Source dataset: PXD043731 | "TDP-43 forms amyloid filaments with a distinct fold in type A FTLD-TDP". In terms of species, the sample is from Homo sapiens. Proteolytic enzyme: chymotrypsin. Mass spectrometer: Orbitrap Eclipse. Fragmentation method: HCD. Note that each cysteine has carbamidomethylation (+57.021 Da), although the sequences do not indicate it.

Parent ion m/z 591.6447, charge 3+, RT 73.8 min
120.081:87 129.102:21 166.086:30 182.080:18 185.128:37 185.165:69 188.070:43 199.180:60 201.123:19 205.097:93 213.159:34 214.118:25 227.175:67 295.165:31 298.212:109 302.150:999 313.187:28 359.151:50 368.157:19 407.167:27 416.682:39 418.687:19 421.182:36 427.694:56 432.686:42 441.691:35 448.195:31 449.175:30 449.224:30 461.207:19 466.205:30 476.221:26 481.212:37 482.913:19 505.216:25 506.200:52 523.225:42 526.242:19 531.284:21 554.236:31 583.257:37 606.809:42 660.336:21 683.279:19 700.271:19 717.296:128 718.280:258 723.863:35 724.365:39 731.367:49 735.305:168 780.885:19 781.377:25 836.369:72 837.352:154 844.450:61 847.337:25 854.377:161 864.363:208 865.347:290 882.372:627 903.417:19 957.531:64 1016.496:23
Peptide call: LVNPDDAEELGRVKAF (prob. 90%)
Modifications: none | Molecular formula: C78H125N21O26 | Calculated mass: 1771.9105 Da | From protein: Probable D-lactate dehydrogenase, mitochondrial (LDHD, Q86WU2)
What each peak is: 120.081 (Imm-F), 166.086 (y1), 185.165 (a2), 213.159 (b2), 482.913 (y13^3), 723.863 (y13^2), 724.365 (y13^2+i), 780.885 (y14^2), 836.369 (b8-H2O)
Looks chimeric with: QAEHGPDFPW, charge 2, m/z 592.26; its peaks: 205.097 (y1), 302.150 (y2), 466.205 (b4), 523.225 (b5), 735.305 (b7), 882.372 (b8)